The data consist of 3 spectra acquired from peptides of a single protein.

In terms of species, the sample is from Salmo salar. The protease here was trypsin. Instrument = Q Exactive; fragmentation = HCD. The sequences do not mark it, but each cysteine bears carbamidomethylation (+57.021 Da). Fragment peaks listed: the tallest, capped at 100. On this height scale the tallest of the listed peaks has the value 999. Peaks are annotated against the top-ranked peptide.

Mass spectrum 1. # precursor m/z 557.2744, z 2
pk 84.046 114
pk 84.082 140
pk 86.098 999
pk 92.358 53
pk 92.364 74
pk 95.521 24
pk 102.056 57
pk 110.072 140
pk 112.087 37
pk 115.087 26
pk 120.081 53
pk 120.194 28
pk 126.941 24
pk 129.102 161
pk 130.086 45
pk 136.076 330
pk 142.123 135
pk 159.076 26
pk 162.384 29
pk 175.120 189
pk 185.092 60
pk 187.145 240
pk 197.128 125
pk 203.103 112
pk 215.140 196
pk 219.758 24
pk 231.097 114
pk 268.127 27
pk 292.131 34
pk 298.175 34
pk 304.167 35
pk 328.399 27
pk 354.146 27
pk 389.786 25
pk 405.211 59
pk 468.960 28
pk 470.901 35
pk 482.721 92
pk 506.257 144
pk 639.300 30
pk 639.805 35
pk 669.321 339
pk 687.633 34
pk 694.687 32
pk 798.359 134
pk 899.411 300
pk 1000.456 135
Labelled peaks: 175.120 is y1, 304.167 is y2, 405.211 is y3, 506.257 is y4, 669.321 is y5, 798.359 is y6, 899.411 is y7, 1000.456 is y8, 215.140 is b2, 197.128 is b2-H2O, 298.175 is b3-H2O, 187.145 is a2, 185.092 is int(TT-H2O), 203.103 is int(TT), 231.097 is int(TE), 84.046 is E-H2O immonium, 86.098 is L/I immonium, 102.056 is E immonium, 112.087 is R-NH3 immonium, 136.076 is Y immonium
Candidate sequences: {"ITTEYTTER": "99%"}

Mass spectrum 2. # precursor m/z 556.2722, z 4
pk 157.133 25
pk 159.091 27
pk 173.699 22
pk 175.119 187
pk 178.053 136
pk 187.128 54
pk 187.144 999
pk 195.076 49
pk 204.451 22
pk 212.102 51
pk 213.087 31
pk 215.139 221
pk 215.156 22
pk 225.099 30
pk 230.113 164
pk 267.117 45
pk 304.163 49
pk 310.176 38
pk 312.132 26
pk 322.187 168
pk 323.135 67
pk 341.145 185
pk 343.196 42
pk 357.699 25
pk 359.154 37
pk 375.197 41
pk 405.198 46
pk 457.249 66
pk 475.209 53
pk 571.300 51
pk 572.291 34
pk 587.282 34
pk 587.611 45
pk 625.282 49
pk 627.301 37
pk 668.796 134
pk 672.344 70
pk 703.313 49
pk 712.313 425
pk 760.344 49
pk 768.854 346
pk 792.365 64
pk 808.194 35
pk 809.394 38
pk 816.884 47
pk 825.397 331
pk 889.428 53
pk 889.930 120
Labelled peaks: 175.119 is y1, 322.187 is y2, 809.394 is y6, 405.198 is y6 2+, 625.282 is y10 2+, 668.796 is y11 2+, 712.313 is y12 2+, 475.209 is y12 3+, 768.854 is y13 2+, 825.397 is y14 2+, 889.428 is y15 2+, 215.139 is b2, 792.365 is y6-NH3, 703.313 is y12-H2O 2+, 760.344 is y13-NH3 2+, 816.884 is y14-NH3 2+, 187.144 is a2, 212.102 is int(TQ-H2O), 225.099 is int(SH), 230.113 is int(TQ), 312.132 is int(SSH), 341.145 is int(ETQ-H2O), 343.196 is int(TQL), 359.154 is int(ETQ)
Candidate sequences: {"TLETQLLSSHSTDSDREFR": "99%"}

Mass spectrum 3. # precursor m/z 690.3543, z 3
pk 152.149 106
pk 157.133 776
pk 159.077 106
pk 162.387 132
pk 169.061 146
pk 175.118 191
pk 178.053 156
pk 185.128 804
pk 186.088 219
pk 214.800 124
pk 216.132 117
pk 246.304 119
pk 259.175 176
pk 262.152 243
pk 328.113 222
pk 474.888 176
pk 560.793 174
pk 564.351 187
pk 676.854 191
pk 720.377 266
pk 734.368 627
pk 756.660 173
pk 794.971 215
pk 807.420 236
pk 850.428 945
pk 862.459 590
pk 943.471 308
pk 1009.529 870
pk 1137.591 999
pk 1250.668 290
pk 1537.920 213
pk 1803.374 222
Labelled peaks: 175.118 is y1, 262.152 is y2, 734.368 is y6, 862.459 is y7, 1009.529 is y8, 1137.591 is y9, 1250.668 is y10, 850.428 is y15 2+, 185.128 is b2, 157.133 is a2, 186.088 is int(GQ)
Candidate sequences: {"LAGQSSSSTIQFKTEELSR": "99%"}

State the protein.
Protein POF1B isoform X1 (LOC106567888, A0A1S3LQT1).

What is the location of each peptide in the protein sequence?
TLETQLLSSHSTDSDREFR (350-368), LAGQSSSSTIQFKTEELSR (390-408), ITTEYTTER (435-443).

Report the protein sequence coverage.
A total of 47 of 537 residues (9%).